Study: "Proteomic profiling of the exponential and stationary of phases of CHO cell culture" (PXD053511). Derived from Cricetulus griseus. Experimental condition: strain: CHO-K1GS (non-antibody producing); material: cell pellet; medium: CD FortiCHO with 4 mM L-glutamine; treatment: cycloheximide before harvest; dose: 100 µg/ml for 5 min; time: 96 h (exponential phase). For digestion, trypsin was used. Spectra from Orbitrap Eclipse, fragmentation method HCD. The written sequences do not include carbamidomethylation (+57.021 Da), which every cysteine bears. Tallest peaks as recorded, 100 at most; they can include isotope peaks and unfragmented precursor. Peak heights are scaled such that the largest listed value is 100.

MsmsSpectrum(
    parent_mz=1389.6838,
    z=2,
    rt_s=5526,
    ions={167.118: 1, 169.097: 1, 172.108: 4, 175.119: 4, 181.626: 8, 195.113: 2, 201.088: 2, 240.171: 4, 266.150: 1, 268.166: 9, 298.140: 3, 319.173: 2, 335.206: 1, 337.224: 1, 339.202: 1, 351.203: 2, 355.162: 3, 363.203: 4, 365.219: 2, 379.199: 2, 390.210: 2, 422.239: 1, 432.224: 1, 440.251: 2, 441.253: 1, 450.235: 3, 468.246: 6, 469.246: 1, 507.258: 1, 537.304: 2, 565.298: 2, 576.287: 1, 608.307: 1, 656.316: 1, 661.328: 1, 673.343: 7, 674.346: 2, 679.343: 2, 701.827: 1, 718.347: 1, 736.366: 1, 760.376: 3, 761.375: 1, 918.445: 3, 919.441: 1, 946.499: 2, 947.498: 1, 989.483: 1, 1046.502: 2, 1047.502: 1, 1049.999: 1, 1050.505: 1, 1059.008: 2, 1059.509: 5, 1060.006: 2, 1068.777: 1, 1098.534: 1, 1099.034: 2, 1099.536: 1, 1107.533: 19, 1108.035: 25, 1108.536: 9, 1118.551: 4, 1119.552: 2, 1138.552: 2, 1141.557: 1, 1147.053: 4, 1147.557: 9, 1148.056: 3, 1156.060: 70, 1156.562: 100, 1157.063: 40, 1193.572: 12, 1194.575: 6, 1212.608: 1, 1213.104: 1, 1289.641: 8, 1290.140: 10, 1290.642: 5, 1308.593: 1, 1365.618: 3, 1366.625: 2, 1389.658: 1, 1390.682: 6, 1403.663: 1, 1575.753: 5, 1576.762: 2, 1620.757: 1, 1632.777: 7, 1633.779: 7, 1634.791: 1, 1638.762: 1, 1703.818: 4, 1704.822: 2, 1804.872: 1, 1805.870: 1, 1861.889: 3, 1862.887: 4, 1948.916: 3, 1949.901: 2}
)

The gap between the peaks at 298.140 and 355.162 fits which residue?
Measured gap 57.022 versus residue mass 57.021: a match to glycine (G).

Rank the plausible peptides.
AEPGLPPPASGTAGPLGDFGASASPWAGSR, 0.99

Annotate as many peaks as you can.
[(175.119, "y1"), (319.173, "y3"), (390.210, "y4"), (576.287, "y5"), (673.343, "y6"), (760.376, "y7"), (918.445, "y9"), (989.483, "y10"), (1046.502, "y11"), (1193.572, "y12"), (1308.593, "y13"), (1365.618, "y14"), (1575.753, "y16"), (1632.777, "y17"), (1703.818, "y18"), (1804.872, "y19"), (1861.889, "y20"), (1948.916, "y21"), (1059.008, "y23²⁺"), (1107.533, "y24²⁺"), (1156.060, "y25²⁺"), (1212.608, "y26²⁺"), (1289.641, "y28²⁺"), (201.088, "b2"), (298.140, "b3"), (355.162, "b4"), (468.246, "b5"), (565.298, "b6"), (656.316, "y6-NH3"), (1049.999, "y23-H2O²⁺"), (1098.534, "y24-H2O²⁺"), (1147.053, "y25-H2O²⁺"), (1147.557, "y25-NH3²⁺"), (450.235, "b5-H2O"), (440.251, "a5"), (537.304, "a6"), (167.118, "internal PP-CO"), (169.097, "internal PA"), (195.113, "internal PP"), (266.150, "internal PPA"), (268.166, "internal PGL"), (339.202, "internal AGPL"), (363.203, "internal PPPA"), (365.219, "internal PGLP"), (507.258, "internal PPPASG"), (441.253, "a5+i"), (469.246, "b5+i"), (674.346, "y6+i"), (761.375, "y7+i"), (919.441, "y9+i"), (1047.502, "y11+i"), (1050.505, "y23-H2O²⁺+i"), (1099.034, "y24-H2O²⁺+i"), (1099.536, "y24-H2O²⁺+2i"), (1108.035, "y24²⁺+i"), (1108.536, "y24²⁺+2i"), (1148.056, "y25-NH3²⁺+i"), (1156.562, "y25²⁺+i"), (1157.063, "y25²⁺+2i"), (1194.575, "y12+i"), (1213.104, "y26²⁺+i"), (1290.140, "y28²⁺+i"), (1290.642, "y28²⁺+2i"), (1366.625, "y14+i"), (1576.762, "y16+i"), (1633.779, "y17+i"), (1634.791, "y17+2i"), (1704.822, "y18+i"), (1805.870, "y19+i"), (1862.887, "y20+i")]